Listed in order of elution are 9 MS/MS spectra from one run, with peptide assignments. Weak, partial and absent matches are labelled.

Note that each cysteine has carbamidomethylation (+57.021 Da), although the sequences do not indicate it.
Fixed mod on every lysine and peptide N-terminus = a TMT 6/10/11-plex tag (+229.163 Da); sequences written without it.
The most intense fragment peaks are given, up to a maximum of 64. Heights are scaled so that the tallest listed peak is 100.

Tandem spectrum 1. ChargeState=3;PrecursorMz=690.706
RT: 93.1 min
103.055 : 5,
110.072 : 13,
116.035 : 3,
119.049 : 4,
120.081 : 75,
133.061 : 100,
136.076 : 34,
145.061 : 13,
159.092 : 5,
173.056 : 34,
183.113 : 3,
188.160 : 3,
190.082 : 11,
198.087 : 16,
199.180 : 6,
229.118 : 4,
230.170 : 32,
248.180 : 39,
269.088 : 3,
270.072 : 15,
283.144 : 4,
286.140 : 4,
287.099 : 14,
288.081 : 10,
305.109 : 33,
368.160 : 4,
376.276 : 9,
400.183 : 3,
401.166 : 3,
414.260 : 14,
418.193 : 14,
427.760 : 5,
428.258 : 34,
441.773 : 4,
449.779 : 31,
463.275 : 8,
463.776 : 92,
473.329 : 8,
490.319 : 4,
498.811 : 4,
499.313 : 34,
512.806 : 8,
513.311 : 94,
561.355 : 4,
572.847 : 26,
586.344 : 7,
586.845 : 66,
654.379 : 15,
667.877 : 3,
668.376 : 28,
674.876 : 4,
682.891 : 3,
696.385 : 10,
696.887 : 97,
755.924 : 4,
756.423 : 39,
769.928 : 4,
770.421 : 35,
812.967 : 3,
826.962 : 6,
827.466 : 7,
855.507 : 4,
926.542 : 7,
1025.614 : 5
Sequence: none found

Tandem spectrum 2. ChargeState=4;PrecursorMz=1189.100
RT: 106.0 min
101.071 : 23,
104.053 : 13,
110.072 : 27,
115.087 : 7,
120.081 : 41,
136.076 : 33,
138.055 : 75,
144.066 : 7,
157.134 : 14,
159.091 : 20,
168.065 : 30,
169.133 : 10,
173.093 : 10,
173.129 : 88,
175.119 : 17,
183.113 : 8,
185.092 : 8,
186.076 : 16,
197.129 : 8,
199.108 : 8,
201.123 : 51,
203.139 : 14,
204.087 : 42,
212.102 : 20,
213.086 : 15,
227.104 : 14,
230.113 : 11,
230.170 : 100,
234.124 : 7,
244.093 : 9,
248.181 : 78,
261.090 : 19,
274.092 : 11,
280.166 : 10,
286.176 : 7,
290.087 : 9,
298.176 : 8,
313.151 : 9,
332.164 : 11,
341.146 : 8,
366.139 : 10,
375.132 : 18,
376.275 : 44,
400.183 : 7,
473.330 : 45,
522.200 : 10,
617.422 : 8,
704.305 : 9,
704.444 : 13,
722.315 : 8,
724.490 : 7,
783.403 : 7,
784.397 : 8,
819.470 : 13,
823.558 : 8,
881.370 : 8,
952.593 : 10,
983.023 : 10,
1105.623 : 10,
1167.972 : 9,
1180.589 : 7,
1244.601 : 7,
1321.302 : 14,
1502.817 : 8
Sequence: unidentified

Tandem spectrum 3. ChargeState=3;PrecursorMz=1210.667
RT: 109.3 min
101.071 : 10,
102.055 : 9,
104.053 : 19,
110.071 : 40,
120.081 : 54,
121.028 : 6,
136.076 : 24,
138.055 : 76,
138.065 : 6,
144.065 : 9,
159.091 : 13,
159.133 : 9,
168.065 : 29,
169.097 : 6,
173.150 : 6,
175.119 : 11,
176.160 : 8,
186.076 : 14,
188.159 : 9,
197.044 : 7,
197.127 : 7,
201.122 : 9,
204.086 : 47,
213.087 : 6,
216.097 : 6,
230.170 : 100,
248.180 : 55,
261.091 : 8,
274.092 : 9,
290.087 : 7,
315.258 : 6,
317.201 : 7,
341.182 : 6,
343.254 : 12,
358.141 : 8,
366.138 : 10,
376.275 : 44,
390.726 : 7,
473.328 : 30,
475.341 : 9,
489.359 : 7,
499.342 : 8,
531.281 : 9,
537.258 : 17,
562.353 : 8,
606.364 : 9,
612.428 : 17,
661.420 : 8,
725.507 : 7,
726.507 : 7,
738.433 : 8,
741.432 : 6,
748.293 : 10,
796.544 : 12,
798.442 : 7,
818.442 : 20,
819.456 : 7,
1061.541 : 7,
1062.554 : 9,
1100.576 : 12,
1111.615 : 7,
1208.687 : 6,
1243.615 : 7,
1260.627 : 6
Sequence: not identified

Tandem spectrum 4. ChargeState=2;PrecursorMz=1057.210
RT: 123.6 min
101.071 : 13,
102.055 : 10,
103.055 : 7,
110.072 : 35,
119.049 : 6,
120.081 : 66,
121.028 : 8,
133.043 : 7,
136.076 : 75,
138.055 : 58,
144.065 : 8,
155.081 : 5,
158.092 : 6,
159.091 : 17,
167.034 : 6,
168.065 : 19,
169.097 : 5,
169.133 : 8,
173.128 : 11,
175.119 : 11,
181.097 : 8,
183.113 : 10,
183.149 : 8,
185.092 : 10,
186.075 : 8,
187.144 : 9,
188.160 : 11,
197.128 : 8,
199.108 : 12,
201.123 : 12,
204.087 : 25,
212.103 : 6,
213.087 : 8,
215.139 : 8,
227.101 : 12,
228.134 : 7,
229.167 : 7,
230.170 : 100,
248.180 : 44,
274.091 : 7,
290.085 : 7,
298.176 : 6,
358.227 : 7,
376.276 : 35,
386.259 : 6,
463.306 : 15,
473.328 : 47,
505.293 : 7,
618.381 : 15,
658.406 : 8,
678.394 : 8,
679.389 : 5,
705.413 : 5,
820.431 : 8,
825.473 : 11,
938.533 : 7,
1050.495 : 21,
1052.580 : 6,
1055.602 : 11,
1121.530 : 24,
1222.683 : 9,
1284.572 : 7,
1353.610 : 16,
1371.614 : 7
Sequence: no reliable match

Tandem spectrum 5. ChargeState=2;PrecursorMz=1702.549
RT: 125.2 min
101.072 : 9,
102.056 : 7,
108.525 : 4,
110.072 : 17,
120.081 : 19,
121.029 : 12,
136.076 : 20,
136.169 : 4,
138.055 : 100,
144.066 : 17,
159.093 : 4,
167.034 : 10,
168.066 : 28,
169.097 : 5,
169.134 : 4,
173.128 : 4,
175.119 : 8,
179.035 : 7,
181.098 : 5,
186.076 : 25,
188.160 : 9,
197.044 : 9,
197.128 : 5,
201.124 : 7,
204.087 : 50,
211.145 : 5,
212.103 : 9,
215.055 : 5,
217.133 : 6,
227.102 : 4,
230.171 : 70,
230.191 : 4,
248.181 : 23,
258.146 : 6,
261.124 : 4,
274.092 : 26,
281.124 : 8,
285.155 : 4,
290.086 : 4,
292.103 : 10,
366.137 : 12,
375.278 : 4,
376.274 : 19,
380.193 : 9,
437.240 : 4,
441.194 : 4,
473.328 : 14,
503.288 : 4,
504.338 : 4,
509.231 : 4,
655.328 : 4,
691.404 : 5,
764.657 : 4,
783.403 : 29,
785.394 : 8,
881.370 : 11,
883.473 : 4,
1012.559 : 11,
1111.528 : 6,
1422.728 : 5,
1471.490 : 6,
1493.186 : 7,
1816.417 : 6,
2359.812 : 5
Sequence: unidentified

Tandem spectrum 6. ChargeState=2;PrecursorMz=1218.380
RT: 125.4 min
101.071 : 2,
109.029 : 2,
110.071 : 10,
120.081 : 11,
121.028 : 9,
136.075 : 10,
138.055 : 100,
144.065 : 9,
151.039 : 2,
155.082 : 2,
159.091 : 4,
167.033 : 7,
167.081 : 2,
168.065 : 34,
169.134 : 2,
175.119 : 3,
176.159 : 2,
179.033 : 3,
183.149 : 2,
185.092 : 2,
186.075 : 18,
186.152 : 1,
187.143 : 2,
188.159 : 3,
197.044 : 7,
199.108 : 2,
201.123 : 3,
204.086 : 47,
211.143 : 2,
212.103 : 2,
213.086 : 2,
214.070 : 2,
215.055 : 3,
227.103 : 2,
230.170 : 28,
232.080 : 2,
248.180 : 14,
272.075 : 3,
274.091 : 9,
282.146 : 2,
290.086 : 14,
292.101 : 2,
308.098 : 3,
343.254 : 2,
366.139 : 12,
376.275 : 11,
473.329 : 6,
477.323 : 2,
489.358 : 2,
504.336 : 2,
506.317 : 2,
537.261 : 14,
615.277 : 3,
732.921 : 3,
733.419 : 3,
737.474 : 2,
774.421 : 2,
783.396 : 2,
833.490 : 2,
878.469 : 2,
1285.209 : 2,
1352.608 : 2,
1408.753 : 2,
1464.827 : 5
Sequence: not identified

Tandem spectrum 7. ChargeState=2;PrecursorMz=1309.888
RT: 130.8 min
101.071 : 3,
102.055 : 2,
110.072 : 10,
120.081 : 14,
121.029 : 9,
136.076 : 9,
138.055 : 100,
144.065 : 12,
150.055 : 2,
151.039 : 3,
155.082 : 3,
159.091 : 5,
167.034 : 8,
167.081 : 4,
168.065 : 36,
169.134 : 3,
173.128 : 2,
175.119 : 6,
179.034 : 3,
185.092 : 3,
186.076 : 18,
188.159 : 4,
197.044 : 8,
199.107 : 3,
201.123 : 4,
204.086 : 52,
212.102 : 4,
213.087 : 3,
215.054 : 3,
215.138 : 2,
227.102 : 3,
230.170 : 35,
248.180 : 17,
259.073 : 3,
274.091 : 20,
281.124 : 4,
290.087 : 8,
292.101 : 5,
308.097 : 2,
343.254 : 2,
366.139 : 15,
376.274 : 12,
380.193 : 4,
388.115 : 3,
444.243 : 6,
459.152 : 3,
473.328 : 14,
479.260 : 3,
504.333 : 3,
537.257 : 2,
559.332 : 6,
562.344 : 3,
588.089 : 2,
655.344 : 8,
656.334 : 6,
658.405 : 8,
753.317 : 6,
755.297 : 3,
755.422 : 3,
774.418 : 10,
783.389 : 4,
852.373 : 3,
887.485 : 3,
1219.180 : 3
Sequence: none found

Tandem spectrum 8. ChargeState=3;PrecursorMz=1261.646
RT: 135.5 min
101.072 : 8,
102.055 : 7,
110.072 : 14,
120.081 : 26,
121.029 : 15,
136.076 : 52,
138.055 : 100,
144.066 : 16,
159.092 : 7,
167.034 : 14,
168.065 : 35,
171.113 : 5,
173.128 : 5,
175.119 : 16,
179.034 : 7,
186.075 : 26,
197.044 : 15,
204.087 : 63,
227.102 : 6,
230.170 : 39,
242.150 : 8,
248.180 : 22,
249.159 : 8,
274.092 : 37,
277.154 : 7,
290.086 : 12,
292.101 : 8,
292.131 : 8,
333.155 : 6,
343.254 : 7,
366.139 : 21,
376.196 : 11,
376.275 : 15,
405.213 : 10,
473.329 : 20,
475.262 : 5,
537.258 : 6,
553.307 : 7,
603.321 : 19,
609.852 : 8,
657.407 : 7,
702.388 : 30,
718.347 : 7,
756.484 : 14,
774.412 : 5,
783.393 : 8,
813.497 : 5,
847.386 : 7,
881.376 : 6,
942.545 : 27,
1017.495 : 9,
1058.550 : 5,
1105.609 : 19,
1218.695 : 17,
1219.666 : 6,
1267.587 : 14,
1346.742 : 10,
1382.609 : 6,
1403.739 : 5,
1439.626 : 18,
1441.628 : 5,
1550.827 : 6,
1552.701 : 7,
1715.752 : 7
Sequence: IISNVGEYLQGFLYQIYLGDSYGLEDQVSNR (confident)
Formula: C169[13C]4H261N40[15N]O54; Monoisotopic mass: 3781.9042 Da; Explained intensity: 39%; Cleavages seen: 20 of 30; Source protein: Serum amyloid A-4 protein (SAA4, Q32L76)
Identified fragments: 175.119 [y1], 376.196 [y3], 475.262 [y4], 603.321 [y5], 718.347 [y6], 847.386 [y7], 1017.495 [y9], 1267.587 [y11], 1382.609 [y12], 1439.626 [y13], 1552.701 [y14], 343.254 [b1], 657.407 [b4], 756.484 [b5], 813.497 [b6], 942.545 [b7], 1105.609 [b8], 1218.695 [b9], 1346.742 [b10], 1550.827 [b12], 333.155 [int(QGF)], 405.213 [int(YLQ)], 101.072 [immonium Q], 102.055 [immonium E], 120.081 [immonium F], 136.076 [immonium Y], 230.170 [whole tag]

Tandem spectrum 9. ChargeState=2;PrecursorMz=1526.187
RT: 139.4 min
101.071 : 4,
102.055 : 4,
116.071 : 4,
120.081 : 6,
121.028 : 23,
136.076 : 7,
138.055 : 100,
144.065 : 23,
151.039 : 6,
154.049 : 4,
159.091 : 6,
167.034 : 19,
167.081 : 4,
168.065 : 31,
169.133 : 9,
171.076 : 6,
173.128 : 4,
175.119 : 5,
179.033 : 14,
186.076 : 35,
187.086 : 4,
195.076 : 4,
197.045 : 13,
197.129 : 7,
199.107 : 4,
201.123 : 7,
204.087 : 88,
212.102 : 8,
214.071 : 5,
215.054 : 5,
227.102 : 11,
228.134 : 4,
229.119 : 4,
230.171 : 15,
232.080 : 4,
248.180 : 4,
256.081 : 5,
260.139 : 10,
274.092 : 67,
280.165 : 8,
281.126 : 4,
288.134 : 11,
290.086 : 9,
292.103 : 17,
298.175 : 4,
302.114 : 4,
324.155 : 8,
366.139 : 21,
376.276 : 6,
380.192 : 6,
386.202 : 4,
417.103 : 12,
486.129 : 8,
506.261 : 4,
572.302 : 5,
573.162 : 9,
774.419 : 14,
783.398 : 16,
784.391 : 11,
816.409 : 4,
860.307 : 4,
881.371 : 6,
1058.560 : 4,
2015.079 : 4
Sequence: no reliable match

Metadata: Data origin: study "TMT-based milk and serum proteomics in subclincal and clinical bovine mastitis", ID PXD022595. The sample material stems from Bos taurus. BCA protein assay; 35 µg protein reduced (DTT), alkylated (IAA), acetone-precipitated, trypsin-digested; TMT sixplex labelling with pooled internal standard; DDA LC-MS/MS on Q Exactive. Protease for the digest: trypsin. Acquired on Q Exactive.